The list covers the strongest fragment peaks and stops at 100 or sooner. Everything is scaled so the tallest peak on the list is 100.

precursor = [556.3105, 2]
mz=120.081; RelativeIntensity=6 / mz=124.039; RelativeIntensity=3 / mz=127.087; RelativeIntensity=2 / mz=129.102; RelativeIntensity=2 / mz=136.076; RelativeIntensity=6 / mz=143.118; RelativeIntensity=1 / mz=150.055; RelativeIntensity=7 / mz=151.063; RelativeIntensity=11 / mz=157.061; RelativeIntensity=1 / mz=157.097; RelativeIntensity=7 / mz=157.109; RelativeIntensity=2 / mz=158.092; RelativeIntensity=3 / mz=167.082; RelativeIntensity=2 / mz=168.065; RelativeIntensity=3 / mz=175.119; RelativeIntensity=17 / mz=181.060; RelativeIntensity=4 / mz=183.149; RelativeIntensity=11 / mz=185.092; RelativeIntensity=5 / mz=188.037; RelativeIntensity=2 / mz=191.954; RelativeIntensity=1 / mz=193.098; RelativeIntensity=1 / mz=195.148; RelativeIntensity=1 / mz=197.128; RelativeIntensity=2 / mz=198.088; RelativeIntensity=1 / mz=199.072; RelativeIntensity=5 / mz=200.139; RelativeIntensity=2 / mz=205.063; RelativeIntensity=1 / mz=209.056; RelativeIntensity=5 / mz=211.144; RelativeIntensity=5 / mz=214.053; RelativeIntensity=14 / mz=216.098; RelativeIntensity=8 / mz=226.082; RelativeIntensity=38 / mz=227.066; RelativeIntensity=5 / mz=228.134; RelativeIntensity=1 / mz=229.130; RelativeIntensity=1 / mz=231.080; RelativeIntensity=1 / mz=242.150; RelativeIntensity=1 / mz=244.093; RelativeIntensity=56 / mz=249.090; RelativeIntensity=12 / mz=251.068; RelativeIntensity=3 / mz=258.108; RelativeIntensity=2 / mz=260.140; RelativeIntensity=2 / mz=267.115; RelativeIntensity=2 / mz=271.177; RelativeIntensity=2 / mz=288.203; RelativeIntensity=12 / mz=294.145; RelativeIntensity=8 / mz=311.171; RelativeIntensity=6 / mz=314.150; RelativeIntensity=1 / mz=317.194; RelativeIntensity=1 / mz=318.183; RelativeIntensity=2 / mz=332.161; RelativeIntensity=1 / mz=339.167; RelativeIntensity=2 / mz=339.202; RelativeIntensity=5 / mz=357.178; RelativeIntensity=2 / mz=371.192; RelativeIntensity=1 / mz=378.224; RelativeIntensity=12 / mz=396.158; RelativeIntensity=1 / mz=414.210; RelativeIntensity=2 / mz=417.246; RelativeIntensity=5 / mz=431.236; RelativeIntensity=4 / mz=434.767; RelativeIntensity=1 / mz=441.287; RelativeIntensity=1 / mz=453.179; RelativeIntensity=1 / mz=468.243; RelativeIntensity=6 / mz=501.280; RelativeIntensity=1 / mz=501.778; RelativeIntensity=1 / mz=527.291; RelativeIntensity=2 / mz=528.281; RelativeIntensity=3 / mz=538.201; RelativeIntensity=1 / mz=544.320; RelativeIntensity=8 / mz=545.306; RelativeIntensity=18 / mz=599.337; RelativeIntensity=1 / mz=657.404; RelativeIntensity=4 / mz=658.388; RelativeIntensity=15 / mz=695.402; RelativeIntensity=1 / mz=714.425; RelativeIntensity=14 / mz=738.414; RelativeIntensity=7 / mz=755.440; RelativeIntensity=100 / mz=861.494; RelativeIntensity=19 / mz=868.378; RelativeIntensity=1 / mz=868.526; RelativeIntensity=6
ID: ENIPLQELR [0.99]
Modified residues: none | Formula: C48H82N14O16 | Calculated mass: 1110.6033 Da | Precursor error: +2.8 ppm | Backbone bonds with an ion: 7 of 8 | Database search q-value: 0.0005 | From protein: Alanine--tRNA ligase (alaS, A0A918UJQ3) | Protein's organism: Echinicola pacifica | Order not fixed by the main ion series: E1-N2
Fragment annotation:
- 157.11: y1-H2O
- 158.09: y1-NH3
- 175.12: y1
- 183.15: internal-IP-CO
- 200.14: internal-NI-CO
- 211.14: internal-IP
- 216.10: a2
- 226.08: b2-H2O
- 227.07: b2-NH3
- 228.13: internal-NI
- 242.15: internal-LQ
- 244.09: b2
- 258.11: internal-QE
- 271.18: y2-NH3
- 288.20: y2
- 339.17: b3-H2O
- 339.20: internal-PLQ
- 357.18: b3
- 371.19: internal-LQE
- 378.22: y6^2
- 417.25: y3
- 434.77: y7^2
- 468.24: internal-PLQE
- 527.29: y4-H2O
- 528.28: y4-NH3
- 545.31: y4
- 658.39: y5
- 738.41: y6-NH3
- 755.44: y6
- 868.53: y7
Apparently also in the isolation window: TM[Oxidation]FGIINAAR (2+), giving b2 249.09, y3 317.19, b3 396.16, y4 431.24, b4 453.18, y5 544.32, y6 657.40, y7 714.43, y8 861.49

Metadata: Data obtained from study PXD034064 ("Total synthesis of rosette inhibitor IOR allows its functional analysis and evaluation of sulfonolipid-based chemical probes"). The proteins were cleaved with trypsin.